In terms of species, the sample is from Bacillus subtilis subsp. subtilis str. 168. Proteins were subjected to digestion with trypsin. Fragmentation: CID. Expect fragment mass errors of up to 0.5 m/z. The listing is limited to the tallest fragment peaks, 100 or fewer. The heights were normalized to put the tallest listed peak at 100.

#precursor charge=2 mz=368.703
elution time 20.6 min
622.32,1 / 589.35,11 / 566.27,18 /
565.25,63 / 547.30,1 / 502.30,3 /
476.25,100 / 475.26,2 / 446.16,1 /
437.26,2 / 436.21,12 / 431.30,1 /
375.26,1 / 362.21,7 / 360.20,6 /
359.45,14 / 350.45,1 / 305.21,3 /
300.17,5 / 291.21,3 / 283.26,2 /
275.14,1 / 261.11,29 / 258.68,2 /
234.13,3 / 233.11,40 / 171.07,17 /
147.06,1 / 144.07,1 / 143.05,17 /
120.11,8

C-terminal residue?
Residue: lysine (K).

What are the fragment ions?
  291.21 y3 +SGK
  362.21 y4 +A
  476.25 y5 +N
  589.35 y6 +L
  261.11 b2 +FL
  233.11 a2

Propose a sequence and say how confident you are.
FLNASGK
How sure: 0.99
Competing matches: nothing close

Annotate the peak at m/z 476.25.
m/z 476.25 is assigned as y5, that is, the last 5 residues (NASGK), charge 1+.

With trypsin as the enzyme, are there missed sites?
No, none.

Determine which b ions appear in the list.
b2.